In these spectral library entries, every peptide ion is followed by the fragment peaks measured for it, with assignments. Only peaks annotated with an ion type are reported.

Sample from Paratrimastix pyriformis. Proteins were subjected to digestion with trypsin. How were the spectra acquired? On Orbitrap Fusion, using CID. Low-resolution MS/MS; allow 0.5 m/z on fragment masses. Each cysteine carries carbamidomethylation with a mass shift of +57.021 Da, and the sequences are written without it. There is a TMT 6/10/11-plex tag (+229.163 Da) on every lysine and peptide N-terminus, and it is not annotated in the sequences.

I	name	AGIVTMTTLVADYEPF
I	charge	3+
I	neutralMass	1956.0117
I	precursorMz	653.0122
263.18   56.2% "y2"
392.22   3.0% "y3"
443.48   15.9% "a3 or b7-H2O 2+"
471.36   4.1% "b3"
493.97   57.1% "b8-H2O 2+"
550.29   48.1% "b9-H2O 2+"
559.79   25.5% "b9 2+"
609.10   100.0% "b10 2+"
644.40   39.8% "b11 2+"
670.31   5.8% "y5"
671.19   8.7% "b5"
701.89   7.3% "b12 2+"
741.24   20.3% "y6"
802.48   4.1% "b6"
839.15   13.5% "b14-H2O 2+"
840.37   38.4% "y7"
841.47   16.7% "y7 iso1"
848.35   46.5% "b14 2+"
$$$$
Confidence: 99%

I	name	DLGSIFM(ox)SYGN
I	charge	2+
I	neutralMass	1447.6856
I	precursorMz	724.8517
353.09   14.0% "y3"
440.24   20.7% "y4"
515.41   7.8% "b3"
570.18   9.8% "y5-NH3"
587.07   27.2% "y5"
602.16   15.2% "b4"
734.22   12.9% "y6"
844.55   100.0% "b6-H2O"
847.27   12.7% "y7"
862.56   31.8% "b6"
991.34   21.8% "y9"
1009.45   46.1% "b7"
1078.62   16.7% "b8-H2O"
1096.63   27.3% "b8"
1259.70   33.3% "b9"
$$$$
Confidence: 99%

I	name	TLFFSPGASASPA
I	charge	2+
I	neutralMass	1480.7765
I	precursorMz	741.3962
274.21   12.7% "y3"
303.19   11.6% "a1"
432.18   10.8% "y5"
503.05   14.3% "y6"
560.24   10.3% "y7"
657.23   33.8% "y8"
732.38   65.9% "p-H2O 2+"
825.30   33.9% "b5"
1050.55   14.7% "b8"
1295.78   100.0% "b11"
$$$$
Confidence: 99%